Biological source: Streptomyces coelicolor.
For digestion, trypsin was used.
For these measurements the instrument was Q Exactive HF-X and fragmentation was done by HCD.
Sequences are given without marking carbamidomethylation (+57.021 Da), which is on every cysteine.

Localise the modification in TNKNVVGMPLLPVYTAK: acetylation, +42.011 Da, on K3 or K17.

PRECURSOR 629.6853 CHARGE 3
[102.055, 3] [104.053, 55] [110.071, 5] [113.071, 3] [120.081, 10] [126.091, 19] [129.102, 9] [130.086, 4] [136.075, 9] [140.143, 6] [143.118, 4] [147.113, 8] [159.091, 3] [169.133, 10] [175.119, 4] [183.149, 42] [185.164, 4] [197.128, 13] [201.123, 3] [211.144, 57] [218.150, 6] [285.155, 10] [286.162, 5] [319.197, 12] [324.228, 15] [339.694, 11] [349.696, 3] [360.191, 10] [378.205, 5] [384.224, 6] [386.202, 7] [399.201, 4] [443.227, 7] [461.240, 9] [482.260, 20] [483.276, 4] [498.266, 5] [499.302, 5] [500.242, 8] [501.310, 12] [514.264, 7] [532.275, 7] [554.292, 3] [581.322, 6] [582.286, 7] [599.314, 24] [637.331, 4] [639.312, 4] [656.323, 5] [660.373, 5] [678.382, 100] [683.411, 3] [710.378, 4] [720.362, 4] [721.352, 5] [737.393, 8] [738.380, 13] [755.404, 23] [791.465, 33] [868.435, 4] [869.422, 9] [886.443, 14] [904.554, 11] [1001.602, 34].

Take y6 at 678.382, y7 at 791.465 and y9 at 1001.602: this evidence fits K3 and not K17. With the modification at K3, the peptide reads TNK[Acetyl]NVVGMPLLPVYTAK.

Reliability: very high, 98%
Peaks accounted for: 104.053 = imm(M); 126.091 = imm(K(ac)-NH3); 129.102 = y1-H2O; 130.086 = y1-NH3; 136.075 = imm(Y); 143.118 = imm(K(ac)); 147.113 = y1; 169.133 = int PV-CO; 183.149 = int PL-CO; 197.128 = int PV; 201.123 = y2-NH3; 211.144 = int PL; 218.150 = y2; 285.155 = int NK[Acetyl]; 319.197 = y3; 324.228 = int PLL; 339.694 = y6(2+); 349.696 = b6(2+); 360.191 = int PVY; 378.205 = b7(2+); 384.224 = int K[Acetyl]NV; 386.202 = b3; 399.201 = int NK[Acetyl]N; 461.240 = int PVYT; 482.260 = y4; 498.266 = int NK[Acetyl]NV; 500.242 = b4; 501.310 = y9(2+); 532.275 = int PVYTA; 582.286 = b5-NH3; 599.314 = b5; 660.373 = y6-H2O; 678.382 = y6; 683.411 = int PLLPVY; 737.393 = b7-H2O; 738.380 = b7-NH3; 755.404 = b7; 791.465 = y7; 868.435 = b8-H2O; 869.422 = b8-NH3; 886.443 = b8; 904.554 = y8; 1001.602 = y9